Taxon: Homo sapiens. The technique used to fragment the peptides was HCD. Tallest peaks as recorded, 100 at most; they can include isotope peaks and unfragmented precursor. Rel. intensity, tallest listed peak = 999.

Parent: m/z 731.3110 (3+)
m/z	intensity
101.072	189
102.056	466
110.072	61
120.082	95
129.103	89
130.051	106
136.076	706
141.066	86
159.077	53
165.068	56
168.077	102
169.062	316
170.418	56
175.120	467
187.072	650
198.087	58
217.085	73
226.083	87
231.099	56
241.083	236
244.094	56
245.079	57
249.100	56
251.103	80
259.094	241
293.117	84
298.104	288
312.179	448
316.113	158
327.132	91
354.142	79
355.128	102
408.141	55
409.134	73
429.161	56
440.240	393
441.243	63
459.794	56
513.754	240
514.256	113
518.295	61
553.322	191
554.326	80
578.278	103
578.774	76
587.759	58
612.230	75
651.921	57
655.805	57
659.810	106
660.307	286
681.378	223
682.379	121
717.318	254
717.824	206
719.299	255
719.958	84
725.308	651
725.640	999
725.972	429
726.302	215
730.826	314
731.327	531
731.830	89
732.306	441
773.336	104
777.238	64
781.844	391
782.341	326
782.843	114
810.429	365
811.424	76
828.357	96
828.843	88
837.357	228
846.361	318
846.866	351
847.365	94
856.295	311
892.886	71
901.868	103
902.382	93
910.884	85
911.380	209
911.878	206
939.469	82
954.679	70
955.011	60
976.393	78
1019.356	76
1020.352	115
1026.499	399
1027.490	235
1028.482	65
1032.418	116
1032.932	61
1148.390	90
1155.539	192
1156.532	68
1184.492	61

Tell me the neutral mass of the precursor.
First m/z − 1.00728, then × 3: 2190.911 Da.

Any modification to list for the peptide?
None.

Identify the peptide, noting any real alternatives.
QGGEEEEDYESEEQLQHR
Match probability: 99%

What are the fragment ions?
mz,ion
725.640,prec-NH3+++
136.076,imm(Y)
725.308,prec-H2O+++
187.072,int(GE)
175.120,y(1)
102.056,imm(E)
312.179,y(2)
725.972,prec-NH3+++ iso1
1026.499,y(8)
440.240,y(3)
781.844,y(12)++
810.429,y(6)
846.866,y(13)++ iso1
782.341,y(12)++ iso1
846.361,y(13)++
169.062,b(2)-NH3
856.295,b(8)-H2O
298.104,int(GEE-H2O)
717.318,y(11)++
259.094,int(EE)
513.754,y(8)++
241.083,int(EE-H2O)
837.357,y(13)-H2O++
681.378,y(5)
726.302,prec-NH3+++ iso2
717.824,y(11)++ iso1
1155.539,y(9)
553.322,y(4)
101.072,a(1)
316.113,int(GEE)
682.379,y(5) iso1
1032.418,y(17)++
1020.352,b(9)-NH3
782.843,y(12)++ iso2
514.256,y(8)++ iso1
659.810,y(10)++
773.336,y(12)-NH3++
578.278,y(9)++
901.868,y(14)-H2O++
168.077,b(2)-H2O
355.128,b(4)-NH3
847.365,y(13)++ iso2
902.382,y(14)-NH3++
1148.390,b(10)-H2O
226.083,b(3)-NH3
910.884,y(14)++
939.469,y(7)
554.326,y(4) iso1
354.142,b(4)-H2O
1019.356,b(9)-H2O
612.230,b(6)-H2O
217.085,int(ES)
441.243,y(3) iso1
110.072,imm(H)
245.079,int(ED)
244.094,int(GGE)
231.099,int(EE-CO)
408.141,int(EDY)
159.077,int(GE-CO)

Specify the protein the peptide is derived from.
Ubiquinone biosynthesis protein COQ9, mitochondrial (COQ9, O75208), residues 85 to 102.

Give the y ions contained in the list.
y1, y2, y3, y4, y5, y6, y7, y8, y9, y10, y11, y12, y13, y14 and y17.

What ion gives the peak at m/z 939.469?
The peak at m/z 939.469 comes from y(7), that is, the last 7 residues (EEQLQHR), charge 1+.